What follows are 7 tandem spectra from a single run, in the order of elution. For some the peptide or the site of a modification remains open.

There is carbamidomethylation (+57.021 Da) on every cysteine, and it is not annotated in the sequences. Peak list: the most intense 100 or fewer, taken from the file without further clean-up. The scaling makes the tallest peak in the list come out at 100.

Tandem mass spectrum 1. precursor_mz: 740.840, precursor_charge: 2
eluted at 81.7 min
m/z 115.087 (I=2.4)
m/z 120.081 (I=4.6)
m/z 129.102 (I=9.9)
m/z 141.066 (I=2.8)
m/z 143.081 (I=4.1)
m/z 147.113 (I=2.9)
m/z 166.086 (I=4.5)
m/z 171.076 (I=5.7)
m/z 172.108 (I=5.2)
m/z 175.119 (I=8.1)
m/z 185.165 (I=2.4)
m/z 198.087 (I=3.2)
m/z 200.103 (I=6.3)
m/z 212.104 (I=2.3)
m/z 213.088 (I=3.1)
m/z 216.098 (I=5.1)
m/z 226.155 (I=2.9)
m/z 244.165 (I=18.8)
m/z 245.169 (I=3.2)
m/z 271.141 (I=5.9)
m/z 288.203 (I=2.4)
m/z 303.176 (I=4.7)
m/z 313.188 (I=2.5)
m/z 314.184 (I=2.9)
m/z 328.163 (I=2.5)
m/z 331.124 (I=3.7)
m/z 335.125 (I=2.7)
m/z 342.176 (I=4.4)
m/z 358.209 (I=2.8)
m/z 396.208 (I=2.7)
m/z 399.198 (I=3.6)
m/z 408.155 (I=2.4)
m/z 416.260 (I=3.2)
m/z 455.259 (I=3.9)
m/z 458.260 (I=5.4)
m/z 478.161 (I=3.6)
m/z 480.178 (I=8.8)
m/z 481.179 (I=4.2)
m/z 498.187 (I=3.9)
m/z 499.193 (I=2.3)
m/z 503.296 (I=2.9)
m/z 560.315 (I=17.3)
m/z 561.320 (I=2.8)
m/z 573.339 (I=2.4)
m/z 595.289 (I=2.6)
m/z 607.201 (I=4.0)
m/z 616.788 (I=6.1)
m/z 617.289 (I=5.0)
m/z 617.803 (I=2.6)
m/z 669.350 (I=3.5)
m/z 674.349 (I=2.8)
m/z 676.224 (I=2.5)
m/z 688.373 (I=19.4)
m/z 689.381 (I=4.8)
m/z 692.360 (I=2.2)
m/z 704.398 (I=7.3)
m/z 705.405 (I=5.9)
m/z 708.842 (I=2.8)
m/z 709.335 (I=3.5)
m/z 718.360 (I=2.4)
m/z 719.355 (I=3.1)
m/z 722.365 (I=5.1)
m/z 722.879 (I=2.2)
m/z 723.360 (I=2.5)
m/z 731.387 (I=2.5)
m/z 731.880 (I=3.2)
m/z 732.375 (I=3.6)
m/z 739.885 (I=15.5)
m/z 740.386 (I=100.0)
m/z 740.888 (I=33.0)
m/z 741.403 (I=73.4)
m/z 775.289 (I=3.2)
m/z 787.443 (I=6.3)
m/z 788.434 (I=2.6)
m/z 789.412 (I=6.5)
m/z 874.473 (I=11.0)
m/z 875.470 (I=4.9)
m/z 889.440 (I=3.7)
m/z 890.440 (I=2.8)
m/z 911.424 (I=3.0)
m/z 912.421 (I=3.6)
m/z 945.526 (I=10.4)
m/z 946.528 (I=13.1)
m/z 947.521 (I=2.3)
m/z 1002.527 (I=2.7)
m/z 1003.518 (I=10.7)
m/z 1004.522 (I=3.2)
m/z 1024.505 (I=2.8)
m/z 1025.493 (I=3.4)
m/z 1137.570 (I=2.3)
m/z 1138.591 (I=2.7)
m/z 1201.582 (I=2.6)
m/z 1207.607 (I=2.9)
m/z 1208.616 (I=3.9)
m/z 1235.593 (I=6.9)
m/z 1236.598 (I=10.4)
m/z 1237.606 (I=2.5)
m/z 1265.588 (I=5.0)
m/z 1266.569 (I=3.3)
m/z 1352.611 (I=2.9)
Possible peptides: not identified

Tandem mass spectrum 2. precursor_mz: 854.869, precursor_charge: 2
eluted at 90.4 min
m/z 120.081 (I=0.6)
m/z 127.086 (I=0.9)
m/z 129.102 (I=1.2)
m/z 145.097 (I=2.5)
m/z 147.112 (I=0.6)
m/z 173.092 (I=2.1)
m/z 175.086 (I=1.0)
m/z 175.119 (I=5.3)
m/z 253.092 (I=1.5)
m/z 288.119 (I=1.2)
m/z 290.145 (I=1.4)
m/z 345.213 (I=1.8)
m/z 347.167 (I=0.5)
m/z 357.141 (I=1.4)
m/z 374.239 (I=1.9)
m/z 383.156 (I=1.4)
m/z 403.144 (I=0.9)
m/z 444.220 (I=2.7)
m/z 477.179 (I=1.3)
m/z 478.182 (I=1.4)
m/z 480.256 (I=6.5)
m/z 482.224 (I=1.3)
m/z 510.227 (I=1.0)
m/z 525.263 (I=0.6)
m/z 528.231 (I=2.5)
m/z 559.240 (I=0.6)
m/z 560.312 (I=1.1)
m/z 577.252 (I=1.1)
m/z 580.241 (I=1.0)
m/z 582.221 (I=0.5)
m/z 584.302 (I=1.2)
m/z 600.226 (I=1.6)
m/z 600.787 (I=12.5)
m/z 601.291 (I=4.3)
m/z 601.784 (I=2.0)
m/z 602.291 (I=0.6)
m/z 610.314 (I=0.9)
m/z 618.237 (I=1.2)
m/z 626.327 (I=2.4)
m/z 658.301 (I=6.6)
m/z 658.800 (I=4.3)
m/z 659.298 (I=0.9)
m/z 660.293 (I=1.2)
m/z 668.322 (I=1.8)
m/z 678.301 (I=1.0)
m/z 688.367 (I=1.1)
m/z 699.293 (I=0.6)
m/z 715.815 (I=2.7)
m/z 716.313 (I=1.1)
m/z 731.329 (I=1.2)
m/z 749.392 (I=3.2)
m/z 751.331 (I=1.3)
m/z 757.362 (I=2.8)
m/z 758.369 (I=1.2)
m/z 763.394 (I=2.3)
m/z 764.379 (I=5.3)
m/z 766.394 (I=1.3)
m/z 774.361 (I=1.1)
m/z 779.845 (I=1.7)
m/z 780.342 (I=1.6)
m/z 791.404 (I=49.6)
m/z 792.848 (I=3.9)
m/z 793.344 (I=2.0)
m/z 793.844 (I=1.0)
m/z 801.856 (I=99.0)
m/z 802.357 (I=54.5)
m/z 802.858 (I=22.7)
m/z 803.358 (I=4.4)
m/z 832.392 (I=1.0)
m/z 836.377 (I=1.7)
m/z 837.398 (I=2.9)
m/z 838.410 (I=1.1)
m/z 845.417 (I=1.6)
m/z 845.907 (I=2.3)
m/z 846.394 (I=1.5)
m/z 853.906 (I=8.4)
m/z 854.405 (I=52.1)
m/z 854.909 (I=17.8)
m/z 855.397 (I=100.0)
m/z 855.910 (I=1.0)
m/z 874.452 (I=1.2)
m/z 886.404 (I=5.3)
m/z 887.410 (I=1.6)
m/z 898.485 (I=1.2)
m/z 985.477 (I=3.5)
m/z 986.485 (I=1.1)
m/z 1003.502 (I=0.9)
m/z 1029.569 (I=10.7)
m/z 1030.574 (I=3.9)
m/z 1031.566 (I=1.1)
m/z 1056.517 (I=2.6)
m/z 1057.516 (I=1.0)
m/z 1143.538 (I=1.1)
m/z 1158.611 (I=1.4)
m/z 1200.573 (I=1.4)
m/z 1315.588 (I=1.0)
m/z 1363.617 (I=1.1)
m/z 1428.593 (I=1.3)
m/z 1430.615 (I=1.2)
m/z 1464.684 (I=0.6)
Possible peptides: no reliable match

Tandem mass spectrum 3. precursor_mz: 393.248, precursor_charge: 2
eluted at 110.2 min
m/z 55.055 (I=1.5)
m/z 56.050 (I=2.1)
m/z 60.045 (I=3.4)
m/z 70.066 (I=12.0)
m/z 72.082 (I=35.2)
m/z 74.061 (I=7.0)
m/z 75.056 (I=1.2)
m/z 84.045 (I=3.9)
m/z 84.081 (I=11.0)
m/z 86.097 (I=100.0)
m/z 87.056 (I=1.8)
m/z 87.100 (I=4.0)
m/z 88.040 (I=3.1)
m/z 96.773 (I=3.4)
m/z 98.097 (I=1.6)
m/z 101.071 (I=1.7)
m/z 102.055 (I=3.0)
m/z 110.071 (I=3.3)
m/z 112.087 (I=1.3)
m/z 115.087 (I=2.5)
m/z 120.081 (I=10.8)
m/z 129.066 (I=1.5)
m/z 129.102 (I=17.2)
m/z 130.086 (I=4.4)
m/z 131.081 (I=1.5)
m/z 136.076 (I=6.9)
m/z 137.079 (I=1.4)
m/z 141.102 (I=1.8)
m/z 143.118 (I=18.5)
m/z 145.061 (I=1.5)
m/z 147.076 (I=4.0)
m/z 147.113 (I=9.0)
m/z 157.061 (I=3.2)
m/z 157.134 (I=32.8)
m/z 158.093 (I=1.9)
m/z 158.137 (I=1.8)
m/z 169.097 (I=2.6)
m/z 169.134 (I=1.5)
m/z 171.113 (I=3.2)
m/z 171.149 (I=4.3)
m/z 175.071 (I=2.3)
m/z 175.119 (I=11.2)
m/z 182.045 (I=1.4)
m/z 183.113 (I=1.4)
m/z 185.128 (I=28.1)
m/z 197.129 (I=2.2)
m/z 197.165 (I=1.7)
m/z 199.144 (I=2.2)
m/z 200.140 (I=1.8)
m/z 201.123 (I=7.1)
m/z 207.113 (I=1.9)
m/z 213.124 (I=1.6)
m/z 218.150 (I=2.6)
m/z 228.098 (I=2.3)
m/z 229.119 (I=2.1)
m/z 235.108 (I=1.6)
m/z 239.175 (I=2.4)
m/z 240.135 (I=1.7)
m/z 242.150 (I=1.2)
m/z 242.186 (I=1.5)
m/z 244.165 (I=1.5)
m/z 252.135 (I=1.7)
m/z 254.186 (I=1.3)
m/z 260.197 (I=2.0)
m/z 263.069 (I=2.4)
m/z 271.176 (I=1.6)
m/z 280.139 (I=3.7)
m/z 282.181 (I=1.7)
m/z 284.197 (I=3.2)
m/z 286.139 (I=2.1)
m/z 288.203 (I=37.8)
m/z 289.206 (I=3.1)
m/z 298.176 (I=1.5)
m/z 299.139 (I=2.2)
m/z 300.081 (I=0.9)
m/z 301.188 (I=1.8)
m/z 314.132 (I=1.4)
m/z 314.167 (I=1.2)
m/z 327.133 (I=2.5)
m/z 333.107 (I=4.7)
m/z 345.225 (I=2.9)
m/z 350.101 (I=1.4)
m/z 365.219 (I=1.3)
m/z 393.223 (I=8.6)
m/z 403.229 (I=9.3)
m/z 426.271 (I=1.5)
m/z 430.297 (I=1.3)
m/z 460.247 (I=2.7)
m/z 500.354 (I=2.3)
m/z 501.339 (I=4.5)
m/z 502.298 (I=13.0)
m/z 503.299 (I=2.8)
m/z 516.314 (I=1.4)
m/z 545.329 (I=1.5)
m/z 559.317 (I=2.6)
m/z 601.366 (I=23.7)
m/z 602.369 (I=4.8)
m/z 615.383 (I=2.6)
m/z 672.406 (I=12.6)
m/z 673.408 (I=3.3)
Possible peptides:
1. LAVVDLR [0.90]
Ions assigned: immonium V 72.08 | immonium L/I 86.10 | immonium L/I iso1 87.10 | immonium D 88.04 | immonium R-NH3 112.09 | int. AV-CO 143.12 | a_2 157.13 | y_1-NH3 158.09 | a_2 iso1 158.14 | int. AV 171.11 | int. VV-CO 171.15 | y_1 175.12 | b_2 185.13 | int. VV 199.14 | int. DL-CO 201.12 | int. DL 229.12 | y_2-NH3 271.18 | b_3 284.20 | y_2 288.20 | y_2 iso1 289.21 | y_5²⁺ 301.19 | y_3 403.23 | y_4 502.30 | y_4 iso1 503.30 | y_5 601.37 | y_5 iso1 602.37 | y_6 672.41 | y_6 iso1 673.41

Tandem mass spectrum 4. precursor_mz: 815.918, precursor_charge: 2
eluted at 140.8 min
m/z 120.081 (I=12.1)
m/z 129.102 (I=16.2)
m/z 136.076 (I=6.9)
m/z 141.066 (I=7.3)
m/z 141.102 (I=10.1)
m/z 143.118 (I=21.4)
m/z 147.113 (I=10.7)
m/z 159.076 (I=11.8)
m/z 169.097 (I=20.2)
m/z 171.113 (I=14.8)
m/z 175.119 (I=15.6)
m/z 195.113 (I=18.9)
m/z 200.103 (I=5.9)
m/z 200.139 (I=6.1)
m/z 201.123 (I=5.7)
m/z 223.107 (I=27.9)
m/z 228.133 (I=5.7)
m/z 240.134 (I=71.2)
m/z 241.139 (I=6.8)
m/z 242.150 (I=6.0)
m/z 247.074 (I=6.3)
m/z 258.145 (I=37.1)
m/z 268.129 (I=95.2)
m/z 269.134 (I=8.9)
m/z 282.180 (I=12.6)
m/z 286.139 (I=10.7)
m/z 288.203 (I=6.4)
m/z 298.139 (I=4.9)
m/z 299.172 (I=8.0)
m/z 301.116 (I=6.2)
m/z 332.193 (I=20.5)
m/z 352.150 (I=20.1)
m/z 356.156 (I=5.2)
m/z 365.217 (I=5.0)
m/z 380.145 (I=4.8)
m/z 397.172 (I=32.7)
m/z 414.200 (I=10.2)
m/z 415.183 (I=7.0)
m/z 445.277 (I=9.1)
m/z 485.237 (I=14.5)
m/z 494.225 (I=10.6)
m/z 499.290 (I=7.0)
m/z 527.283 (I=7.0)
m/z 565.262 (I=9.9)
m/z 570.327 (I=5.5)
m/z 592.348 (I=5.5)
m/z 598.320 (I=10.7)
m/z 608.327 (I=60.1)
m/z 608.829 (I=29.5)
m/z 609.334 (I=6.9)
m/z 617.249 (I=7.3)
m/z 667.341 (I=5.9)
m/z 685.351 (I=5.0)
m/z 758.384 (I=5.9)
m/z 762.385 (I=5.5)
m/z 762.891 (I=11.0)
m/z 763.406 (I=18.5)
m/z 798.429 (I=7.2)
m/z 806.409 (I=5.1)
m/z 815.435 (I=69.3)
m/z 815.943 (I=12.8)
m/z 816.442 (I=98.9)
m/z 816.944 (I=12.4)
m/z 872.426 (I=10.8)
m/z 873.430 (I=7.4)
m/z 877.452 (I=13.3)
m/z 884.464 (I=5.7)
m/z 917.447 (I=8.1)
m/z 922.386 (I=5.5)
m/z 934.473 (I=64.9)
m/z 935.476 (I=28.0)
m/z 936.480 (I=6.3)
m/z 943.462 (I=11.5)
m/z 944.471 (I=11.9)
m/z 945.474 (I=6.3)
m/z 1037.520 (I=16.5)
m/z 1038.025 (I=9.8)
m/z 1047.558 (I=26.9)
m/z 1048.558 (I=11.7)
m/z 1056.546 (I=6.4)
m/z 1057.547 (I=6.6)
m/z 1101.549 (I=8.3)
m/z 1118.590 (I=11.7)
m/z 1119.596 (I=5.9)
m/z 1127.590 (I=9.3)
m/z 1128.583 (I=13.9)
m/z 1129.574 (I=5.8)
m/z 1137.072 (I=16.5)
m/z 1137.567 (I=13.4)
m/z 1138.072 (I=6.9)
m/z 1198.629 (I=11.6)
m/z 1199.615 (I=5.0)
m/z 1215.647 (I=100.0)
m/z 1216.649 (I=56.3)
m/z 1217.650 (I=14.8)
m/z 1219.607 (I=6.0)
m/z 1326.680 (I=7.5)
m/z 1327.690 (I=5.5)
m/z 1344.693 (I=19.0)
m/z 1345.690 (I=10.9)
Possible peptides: no peptide assigned

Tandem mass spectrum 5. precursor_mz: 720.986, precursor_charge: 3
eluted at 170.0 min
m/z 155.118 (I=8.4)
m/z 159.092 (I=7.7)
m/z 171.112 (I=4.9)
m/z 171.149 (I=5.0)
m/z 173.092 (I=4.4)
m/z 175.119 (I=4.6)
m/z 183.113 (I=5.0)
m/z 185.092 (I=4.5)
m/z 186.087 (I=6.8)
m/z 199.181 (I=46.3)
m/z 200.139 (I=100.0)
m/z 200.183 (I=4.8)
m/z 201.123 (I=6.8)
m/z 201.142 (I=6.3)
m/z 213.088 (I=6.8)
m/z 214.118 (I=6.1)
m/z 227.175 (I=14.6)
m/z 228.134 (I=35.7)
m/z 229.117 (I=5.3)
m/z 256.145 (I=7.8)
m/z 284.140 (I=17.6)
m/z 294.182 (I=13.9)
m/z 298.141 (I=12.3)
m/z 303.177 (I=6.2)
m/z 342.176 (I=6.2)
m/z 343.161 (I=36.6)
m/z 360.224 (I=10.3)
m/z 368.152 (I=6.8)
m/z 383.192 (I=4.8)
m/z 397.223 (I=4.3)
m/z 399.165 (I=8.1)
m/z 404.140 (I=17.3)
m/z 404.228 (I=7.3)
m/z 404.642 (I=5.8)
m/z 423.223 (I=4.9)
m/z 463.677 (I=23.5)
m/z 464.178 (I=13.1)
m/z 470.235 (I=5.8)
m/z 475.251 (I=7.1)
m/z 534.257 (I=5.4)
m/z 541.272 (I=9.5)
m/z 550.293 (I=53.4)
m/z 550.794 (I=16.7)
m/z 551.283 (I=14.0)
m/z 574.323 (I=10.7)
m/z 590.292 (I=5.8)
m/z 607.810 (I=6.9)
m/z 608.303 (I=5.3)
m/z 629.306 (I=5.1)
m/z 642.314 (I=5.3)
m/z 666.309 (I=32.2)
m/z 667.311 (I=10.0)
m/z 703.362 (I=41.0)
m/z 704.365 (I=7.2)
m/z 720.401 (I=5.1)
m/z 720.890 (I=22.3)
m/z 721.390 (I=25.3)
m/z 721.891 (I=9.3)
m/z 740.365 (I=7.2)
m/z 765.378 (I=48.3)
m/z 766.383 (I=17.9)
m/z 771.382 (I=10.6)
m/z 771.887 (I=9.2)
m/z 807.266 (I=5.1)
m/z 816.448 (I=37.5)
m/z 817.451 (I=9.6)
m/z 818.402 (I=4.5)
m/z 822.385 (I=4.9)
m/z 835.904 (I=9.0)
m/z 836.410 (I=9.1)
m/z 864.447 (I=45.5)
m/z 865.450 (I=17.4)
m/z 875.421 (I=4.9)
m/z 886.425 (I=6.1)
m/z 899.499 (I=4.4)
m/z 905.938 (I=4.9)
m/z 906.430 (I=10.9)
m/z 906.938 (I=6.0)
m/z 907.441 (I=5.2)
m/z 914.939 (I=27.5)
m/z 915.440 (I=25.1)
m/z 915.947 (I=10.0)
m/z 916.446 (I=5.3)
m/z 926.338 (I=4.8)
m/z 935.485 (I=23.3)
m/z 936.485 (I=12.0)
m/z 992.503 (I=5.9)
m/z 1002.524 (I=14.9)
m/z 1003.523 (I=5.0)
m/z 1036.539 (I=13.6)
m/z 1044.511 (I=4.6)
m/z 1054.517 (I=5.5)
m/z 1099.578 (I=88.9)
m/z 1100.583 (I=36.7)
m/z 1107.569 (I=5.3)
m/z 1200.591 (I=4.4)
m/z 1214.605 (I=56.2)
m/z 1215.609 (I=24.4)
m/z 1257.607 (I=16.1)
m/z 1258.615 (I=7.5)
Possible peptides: none found

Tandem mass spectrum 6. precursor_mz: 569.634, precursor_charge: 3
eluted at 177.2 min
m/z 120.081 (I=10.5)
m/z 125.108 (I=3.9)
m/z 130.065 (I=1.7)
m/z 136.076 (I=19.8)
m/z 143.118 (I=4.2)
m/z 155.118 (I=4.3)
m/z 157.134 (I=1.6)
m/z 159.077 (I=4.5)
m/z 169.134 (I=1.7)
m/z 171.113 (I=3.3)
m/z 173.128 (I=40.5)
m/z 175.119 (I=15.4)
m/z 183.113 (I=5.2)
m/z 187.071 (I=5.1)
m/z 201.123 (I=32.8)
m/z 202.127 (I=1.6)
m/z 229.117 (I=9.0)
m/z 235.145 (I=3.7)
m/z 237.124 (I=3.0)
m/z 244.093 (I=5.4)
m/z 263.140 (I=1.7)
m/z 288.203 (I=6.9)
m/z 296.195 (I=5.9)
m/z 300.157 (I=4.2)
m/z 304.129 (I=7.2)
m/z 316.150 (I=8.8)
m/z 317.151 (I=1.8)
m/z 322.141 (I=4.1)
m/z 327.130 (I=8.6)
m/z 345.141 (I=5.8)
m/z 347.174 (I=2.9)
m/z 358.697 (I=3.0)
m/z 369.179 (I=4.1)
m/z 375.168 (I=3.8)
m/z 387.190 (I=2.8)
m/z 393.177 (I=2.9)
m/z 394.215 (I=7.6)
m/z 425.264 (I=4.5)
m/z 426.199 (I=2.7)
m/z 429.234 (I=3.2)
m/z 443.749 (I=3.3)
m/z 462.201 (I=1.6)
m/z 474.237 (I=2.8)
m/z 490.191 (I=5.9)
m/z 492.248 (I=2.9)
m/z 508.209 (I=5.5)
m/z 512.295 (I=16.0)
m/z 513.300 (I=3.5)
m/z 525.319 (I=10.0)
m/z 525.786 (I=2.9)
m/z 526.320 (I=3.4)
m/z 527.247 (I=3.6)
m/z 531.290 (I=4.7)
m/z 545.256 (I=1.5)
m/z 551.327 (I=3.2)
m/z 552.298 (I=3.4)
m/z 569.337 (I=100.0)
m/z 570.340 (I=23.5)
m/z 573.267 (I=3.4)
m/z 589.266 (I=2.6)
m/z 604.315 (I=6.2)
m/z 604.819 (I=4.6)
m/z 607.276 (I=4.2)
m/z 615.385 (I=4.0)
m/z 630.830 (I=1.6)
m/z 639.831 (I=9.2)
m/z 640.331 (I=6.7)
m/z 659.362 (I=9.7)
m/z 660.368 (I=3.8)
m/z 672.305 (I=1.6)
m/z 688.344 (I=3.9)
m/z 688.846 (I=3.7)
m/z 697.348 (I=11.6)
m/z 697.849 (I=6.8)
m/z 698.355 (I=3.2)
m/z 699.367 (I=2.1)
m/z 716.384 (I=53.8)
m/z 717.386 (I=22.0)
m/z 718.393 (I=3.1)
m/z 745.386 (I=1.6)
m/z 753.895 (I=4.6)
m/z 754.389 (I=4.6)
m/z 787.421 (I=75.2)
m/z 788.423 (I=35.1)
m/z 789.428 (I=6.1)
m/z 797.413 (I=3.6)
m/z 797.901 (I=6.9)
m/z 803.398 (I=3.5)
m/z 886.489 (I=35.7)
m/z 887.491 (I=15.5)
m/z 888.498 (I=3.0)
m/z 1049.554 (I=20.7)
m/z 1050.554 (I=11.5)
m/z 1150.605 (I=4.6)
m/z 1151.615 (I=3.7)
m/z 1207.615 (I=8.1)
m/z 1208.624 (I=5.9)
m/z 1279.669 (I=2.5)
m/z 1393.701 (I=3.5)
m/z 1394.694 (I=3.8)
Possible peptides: none found

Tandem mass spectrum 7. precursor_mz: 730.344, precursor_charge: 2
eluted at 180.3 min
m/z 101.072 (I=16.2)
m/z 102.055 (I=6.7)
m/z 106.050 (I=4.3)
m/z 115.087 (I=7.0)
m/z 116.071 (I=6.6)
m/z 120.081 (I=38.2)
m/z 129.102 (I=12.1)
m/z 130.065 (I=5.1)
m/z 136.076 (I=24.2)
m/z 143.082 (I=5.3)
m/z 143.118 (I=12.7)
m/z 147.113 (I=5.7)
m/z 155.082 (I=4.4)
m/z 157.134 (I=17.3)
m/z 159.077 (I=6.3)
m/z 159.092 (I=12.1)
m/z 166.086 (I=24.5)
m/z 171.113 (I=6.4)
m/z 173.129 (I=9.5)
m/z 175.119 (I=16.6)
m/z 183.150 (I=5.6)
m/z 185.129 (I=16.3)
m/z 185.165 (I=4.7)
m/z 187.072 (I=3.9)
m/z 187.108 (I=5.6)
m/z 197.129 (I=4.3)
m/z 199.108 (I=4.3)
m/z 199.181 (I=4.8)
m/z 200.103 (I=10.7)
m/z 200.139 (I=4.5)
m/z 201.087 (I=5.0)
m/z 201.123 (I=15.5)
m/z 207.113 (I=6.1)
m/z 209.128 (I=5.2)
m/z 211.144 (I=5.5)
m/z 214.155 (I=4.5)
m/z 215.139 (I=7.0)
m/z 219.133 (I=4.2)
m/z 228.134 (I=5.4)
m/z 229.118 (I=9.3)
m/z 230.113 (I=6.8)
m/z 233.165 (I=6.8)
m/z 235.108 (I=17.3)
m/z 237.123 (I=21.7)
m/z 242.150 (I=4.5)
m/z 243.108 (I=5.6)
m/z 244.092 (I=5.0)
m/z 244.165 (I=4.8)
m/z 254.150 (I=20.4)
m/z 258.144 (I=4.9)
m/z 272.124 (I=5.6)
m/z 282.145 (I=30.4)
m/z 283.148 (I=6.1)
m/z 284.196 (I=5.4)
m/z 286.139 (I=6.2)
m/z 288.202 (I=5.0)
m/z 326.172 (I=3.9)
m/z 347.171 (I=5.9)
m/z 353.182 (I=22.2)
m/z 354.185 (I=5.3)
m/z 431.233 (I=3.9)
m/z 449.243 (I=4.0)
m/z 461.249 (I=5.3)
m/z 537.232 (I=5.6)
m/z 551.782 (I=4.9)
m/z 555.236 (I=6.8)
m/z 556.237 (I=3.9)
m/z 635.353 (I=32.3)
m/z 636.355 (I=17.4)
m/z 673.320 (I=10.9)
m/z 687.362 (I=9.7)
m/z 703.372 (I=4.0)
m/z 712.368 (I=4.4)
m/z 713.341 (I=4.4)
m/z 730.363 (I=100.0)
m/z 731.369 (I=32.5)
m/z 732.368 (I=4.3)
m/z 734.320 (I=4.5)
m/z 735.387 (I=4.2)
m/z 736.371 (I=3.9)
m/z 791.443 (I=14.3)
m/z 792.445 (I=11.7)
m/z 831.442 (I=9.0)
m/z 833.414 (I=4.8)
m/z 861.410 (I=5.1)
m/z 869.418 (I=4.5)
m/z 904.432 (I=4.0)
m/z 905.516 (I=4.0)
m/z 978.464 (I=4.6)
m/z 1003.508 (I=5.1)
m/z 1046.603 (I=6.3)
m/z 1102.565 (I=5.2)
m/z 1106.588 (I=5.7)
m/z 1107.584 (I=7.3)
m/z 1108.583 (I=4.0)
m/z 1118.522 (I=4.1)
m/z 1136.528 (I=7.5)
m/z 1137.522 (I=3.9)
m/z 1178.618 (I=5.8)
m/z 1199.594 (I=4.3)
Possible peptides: none found

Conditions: Proteins extracted in 2% SDC with sonication, reduced, alkylated and digested twice with trypsin, desalted on C18 tips; label-free reverse-phase nanoLC (180 min gradient) on a Q Exactive Plus, positive mode, top-10 HCD. Recorded for this sample: organism: Synechococcus; treatment: cyanophage infection. The protease here was trypsin. The fragmentation method was HCD.